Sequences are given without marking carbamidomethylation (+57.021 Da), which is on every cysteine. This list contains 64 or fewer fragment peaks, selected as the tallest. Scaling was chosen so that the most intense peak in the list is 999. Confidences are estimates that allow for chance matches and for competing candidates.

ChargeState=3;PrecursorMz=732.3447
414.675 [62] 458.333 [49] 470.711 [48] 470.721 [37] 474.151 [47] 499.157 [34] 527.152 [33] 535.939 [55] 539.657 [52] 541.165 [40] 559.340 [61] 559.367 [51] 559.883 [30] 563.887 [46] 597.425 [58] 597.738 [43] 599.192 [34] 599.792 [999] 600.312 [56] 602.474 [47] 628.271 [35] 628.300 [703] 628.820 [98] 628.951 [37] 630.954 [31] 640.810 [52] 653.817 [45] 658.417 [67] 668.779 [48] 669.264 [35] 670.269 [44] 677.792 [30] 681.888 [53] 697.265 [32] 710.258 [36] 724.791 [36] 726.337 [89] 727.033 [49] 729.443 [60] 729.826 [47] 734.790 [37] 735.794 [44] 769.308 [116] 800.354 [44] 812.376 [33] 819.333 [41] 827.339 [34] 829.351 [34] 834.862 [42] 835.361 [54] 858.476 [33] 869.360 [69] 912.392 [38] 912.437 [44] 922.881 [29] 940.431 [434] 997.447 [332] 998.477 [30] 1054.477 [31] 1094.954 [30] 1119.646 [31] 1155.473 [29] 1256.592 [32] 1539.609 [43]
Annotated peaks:
mz,ion
559.340,y5
658.417,y6
729.443,y7
858.476,y8
599.792,y10++
628.300,y11++
834.862,y14++
827.339,b6
940.431,b7
470.721,b7++
997.447,b8
669.264,b10++
769.308,b12++
869.360,b14++
724.791,b11-H2O++
726.337,p-H2O+++
527.152,GPY(ph)E internal
541.165,PY(ph)EA internal
835.361,y14++ 13C
Interpretation: LREQY(ph)GLGPY(ph)EAVTPLTK
Match confidence: near certain, 99%
Modified residues: phosphorylation on Y5 and phosphorylation on Y10
Molecular formula: C93H149N23O34P2
Theoretical neutral mass: 2194.0113 Da
Explained intensity: 63%
Source protein: TP53-binding protein 1 (TP53BP1, Q12888)
Residues: 1596-1613
Observed mass: 2194.012 Da

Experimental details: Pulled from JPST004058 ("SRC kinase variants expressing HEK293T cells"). Derived from Homo sapiens. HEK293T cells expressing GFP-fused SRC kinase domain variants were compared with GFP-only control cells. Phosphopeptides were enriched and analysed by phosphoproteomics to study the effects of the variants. Sample conditions: strain: HEK293T; material: cell lysate; extract: TiO2 phosphopeptide enrichment. Peptides were produced with trypsin as the protease.